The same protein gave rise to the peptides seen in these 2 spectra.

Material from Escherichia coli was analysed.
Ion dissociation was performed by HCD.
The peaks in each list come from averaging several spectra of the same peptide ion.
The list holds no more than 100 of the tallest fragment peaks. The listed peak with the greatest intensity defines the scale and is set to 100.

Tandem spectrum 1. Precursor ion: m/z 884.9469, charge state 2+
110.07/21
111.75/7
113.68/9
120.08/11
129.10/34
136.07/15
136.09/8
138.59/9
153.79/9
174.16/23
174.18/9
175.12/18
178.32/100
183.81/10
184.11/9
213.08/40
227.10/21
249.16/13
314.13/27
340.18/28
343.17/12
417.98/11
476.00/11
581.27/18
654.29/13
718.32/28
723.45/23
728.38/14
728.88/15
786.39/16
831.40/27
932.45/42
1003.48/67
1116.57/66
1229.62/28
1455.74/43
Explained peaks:
y1+ 175.12
y6+ 718.32
y7+ 831.40
y8+ 932.45
y9+ 1003.48
y10+ 1116.57
y13+ 1455.74
y13++ 728.38
b2+ 213.08
b3+ 314.13
int PE 227.10
int PEI 340.18
imm. H 110.07
imm. Y 136.07
y13++ isotope 728.88
Leading candidate: PDTPEIIATIHGEGYR
Assignment confidence: very high
Lower-ranked matches: none found

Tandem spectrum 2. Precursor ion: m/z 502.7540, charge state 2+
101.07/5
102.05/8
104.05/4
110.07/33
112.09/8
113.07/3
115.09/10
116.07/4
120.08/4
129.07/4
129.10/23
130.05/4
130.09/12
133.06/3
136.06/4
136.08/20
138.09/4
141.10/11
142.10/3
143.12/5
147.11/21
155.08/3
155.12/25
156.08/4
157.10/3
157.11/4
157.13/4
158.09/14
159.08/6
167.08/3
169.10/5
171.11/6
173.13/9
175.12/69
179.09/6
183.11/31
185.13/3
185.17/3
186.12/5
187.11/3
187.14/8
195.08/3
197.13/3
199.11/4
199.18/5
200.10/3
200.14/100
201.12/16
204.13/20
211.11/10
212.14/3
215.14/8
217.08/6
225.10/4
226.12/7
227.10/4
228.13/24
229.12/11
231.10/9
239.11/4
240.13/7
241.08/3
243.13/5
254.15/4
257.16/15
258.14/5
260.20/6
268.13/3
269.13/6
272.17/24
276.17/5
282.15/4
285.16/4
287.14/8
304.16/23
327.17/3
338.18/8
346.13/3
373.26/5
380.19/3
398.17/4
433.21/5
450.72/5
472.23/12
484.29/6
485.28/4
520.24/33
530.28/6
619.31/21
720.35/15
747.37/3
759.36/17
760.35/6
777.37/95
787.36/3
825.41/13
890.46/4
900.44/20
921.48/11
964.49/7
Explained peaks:
y1+ 175.12
y2+ 304.16
y3+ 433.21
y4+ 520.24
y5+ 619.31
y6+ 720.35
y7+ 777.37
y8+ 890.46
b2+ 228.13
b3+ 285.16
y1-H2O+ 157.11
y1-NH3+ 158.09
y2-NH3+ 287.14
y7-H2O+ 759.36
y7-NH3+ 760.35
y7-H2O++ 380.19
b2-NH3+ 211.11
b3-NH3+ 268.13
a2+ 200.14
a3+ 257.16
int LG-CO 143.12
int GT 159.08
int VS-H2O 169.10
int LG 171.11
int TV-CO 173.13
int TV-H2O 183.11
int VS 187.11
int TV 201.12
int SE 217.08
int GTV-H2O 240.13
int GTV 258.14
int SEE 346.13
imm. E 102.05
imm. R-NH3 112.09
Leading candidate: NLGTVSEER
Assignment confidence: very high
Lower-ranked matches: none found

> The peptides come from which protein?
Aerobic respiration control protein ArcA (arcA, P0A9Q1).

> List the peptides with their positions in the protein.
NLGTVSEER (123-131), PDTPEIIATIHGEGYR (216-231).

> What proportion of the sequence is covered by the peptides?
25 of 238 residues, which is 11%.